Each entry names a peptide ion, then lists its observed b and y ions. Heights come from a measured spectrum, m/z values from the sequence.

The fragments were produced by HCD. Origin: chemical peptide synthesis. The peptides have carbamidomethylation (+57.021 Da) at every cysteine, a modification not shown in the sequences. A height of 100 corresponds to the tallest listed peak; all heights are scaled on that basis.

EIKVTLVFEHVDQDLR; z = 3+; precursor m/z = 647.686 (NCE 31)
175.119 / 16 (y1)
243.134 / 4 (b2)
288.203 / 100 (y2)
441.725 / 23 (y7 2+)
470.297 / 5 (b4)
506.246 / 4 (y8 2+)
531.289 / 14 (y4)
579.781 / 15 (y9 2+)
629.315 / 29 (y10 2+)
646.315 / 38 (y5)
685.857 / 13 (y11 2+)
736.381 / 63 (y12 2+)
745.384 / 38 (y6)
785.915 / 34 (y13 2+)
827.428 / 9 (b14 2+)
849.962 / 17 (y14 2+)
882.443 / 30 (y7)
1011.485 / 13 (y8)
1158.554 / 20 (y9)
1257.622 / 10 (y10)

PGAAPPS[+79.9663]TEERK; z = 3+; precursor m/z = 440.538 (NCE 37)
147.113 / 4 (y1)
155.081 / 36 (b2)
226.119 / 56 (b3)
297.156 / 100 (b4)
303.214 / 11 (y2)
394.208 / 29 (b5)
432.257 / 20 (y3)
561.299 / 19 (y4)
662.347 / 7 (y5)

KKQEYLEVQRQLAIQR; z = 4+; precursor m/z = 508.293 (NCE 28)
129.102 / 5 (b2 2+)
175.119 / 6 (y1)
208.634 / 1 (y3 2+)
257.197 / 1 (b2)
303.178 / 6 (y2)
339.184 / 9 (b5 2+)
371.228 / 3 (y9 3+)
385.256 / 2 (b3)
395.727 / 11 (b6 2+)
416.262 / 14 (y3)
434.910 / 1 (b10 3+)
442.775 / 6 (y7 2+)
451.937 / 3 (y11 3+)
460.248 / 8 (b7 2+)
477.597 / 7 (b11 3+)
487.299 / 13 (y4)
506.291 / 3 (y12 3+)
506.804 / 40 (y8 2+)
509.782 / 3 (b8 2+)
514.298 / 4 (b4)
515.291 / 4 (b12 3+)
538.970 / 2 (b13 3+)
556.338 / 64 (y9 2+)
600.383 / 2 (y5)
620.860 / 100 (y10 2+)
634.690 / 4 (y15 3+)
677.402 / 30 (y11 2+)
715.891 / 4 (b11 2+)
728.441 / 1 (y6)
758.933 / 3 (y12 2+)
772.433 / 3 (b12 2+)
790.446 / 2 (b6)
807.952 / 2 (b13 2+)
919.488 / 2 (b7)

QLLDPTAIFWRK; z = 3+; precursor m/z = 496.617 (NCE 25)
147.113 / 2 (y1)
242.150 / 3 (b2)
318.684 / 4 (y4 2+)
355.234 / 1 (b3)
375.227 / 5 (y5 2+)
410.745 / 4 (y6 2+)
461.269 / 2 (y7 2+)
470.261 / 1 (b4)
489.293 / 8 (y3)
509.795 / 100 (y8 2+)
567.314 / 43 (b5)
623.851 / 36 (y10 2+)
636.362 / 18 (y4)
680.393 / 4 (y11 2+)
739.398 / 2 (b7)
749.446 / 7 (y5)
820.483 / 6 (y6)
921.531 / 1 (y7)
1018.583 / 1 (y8)

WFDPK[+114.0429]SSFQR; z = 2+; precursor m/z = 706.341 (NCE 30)
175.119 / 4 (y1)
303.178 / 2 (y2)
334.155 / 8 (b2)
433.728 / 2 (y6 2+)
449.182 / 9 (b3)
450.246 / 3 (y3)
482.254 / 100 (y7 2+)
537.278 / 9 (y4)
539.767 / 18 (y8 2+)
613.302 / 4 (y9 2+)
624.310 / 24 (y5)
788.373 / 1 (b5)
866.448 / 5 (y6)
963.501 / 77 (y7)
1078.528 / 46 (y8)
1225.596 / 8 (y9)
1237.564 / 2 (b9)

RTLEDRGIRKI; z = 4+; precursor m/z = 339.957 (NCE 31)
132.102 / 8 (y1)
248.173 / 3 (y6 3+)
258.156 / 100 (b2)
260.197 / 7 (y2)
286.515 / 9 (y7 3+)
366.544 / 9 (b9 3+)
371.240 / 32 (b3)
371.756 / 25 (y6 2+)
386.209 / 5 (b6 2+)
409.242 / 20 (b10 3+)
414.720 / 6 (b7 2+)
416.298 / 10 (y3)
429.269 / 35 (y7 2+)
493.791 / 77 (y8 2+)
500.283 / 23 (b4)
529.382 / 2 (y4)
549.312 / 4 (b9 2+)
550.333 / 12 (y9 2+)
586.404 / 19 (y5)
600.857 / 2 (y10 2+)
615.310 / 13 (b5)

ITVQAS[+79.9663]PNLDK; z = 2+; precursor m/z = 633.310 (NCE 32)
147.113 / 14 (y1)
215.139 / 100 (b2)
262.140 / 22 (y2)
375.224 / 11 (y3)
476.710 / 17 (y8 2+)
489.267 / 9 (y4)
586.320 / 80 (y5)
753.318 / 24 (y6)
824.355 / 49 (y7)
1051.482 / 42 (y9)
1152.530 / 23 (y10)

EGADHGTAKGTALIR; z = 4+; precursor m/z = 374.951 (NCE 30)
175.119 / 73 (y1)
201.147 / 6 (y3 2+)
288.203 / 100 (y2)
375.556 / 14 (y11 3+)
401.287 / 47 (y3)
413.898 / 12 (y12 3+)
456.585 / 17 (y14 3+)
472.324 / 41 (y4)
494.301 / 26 (y10 2+)
562.830 / 11 (y11 2+)
573.372 / 14 (y5)
620.344 / 6 (y12 2+)
630.393 / 69 (y6)
739.301 / 11 (b8)
758.488 / 6 (y7)

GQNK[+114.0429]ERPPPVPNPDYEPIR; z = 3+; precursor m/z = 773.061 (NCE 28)
175.119 / 2 (y1)
186.087 / 11 (b2)
300.130 / 2 (b3)
385.256 / 12 (y3)
445.224 / 26 (y7 2+)
462.736 / 2 (b7 2+)
502.246 / 2 (y8 2+)
511.262 / 6 (b8 2+)
514.298 / 5 (y4)
542.268 / 9 (b4)
550.772 / 48 (y9 2+)
559.789 / 10 (b9 2+)
609.323 / 39 (b10 2+)
657.849 / 7 (b11 2+)
671.311 / 2 (b5)
677.362 / 22 (y5)
697.359 / 11 (y12 2+)
714.871 / 9 (b12 2+)
745.886 / 20 (y13 2+)
763.397 / 3 (b13 2+)
792.389 / 9 (y6)
823.936 / 10 (y14 2+)
827.412 / 30 (b6)
888.457 / 16 (y15 2+)
889.441 / 100 (y7)
1003.484 / 17 (y8)
1009.526 / 9 (y16 2+)
1066.548 / 19 (y17 2+)
1100.537 / 94 (y9)
1199.605 / 5 (y10)
1217.639 / 71 (b10)
1296.658 / 3 (y11)
1428.734 / 5 (b12)

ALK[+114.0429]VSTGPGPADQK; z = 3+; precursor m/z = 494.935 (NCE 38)
147.113 / 29 (y1)
185.128 / 18 (b2)
275.171 / 50 (y2)
279.648 / 15 (y5 2+)
356.685 / 41 (y7 2+)
390.198 / 16 (y3)
427.266 / 37 (b3)
461.235 / 18 (y4)
558.288 / 83 (y5)
615.310 / 100 (y6)
712.362 / 61 (y7)
769.384 / 33 (y8)
771.436 / 11 (b7)
870.432 / 11 (y9)
957.464 / 25 (y10)
1056.532 / 10 (y11)

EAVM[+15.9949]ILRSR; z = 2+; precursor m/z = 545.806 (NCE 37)
175.119 / 42 (y1)
201.087 / 100 (b2)
262.151 / 26 (y2)
300.155 / 26 (b3)
322.714 / 16 (y5 2+)
418.252 / 5 (y3)
445.766 / 5 (y7 2+)
481.284 / 11 (y8 2+)
531.336 / 21 (y4)
644.420 / 21 (y5)